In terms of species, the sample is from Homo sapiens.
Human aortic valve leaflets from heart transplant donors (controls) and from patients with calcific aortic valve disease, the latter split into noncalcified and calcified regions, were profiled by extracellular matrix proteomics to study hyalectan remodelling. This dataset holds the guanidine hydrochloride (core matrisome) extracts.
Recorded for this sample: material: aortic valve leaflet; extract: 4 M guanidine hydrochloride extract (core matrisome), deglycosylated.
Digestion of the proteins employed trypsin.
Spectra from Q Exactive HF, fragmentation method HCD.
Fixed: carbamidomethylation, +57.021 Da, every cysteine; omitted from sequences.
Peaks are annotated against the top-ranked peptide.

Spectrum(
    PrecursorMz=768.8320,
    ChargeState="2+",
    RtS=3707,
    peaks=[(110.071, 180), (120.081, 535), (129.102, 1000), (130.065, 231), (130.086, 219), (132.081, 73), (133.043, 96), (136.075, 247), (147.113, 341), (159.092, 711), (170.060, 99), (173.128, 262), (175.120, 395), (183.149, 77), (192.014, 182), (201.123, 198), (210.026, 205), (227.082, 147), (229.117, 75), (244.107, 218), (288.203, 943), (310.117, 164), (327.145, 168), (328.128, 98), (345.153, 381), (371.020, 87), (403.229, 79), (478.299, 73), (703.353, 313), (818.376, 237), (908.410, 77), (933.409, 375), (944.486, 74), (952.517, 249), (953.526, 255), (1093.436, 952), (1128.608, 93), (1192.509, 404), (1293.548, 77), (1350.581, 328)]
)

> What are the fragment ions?
175.120 (y1) | 288.203 (y2) | 403.229 (y3) | 703.353 (y5) | 818.376 (y6) | 933.409 (y7) | 1093.436 (y8) | 1192.509 (y9) | 1293.548 (y10) | 1350.581 (y11) | 244.107 (b2) | 345.153 (b3) | 327.145 (b3-H2O) | 173.128 (internal TV-CO) | 201.123 (internal TV) | 229.117 (internal DL) | 133.043 (imm(C(cam))) | 159.092 (imm(W))

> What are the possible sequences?
#1 WGTVCDDNWDLR - near certain

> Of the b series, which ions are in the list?
b2 and b3.

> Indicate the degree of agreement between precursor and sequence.
Calculation gives m/z 768.8304, hence an error of +2.0 ppm.

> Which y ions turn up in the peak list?
y1, y2, y3, y5, y6, y7, y8, y9, y10 and y11.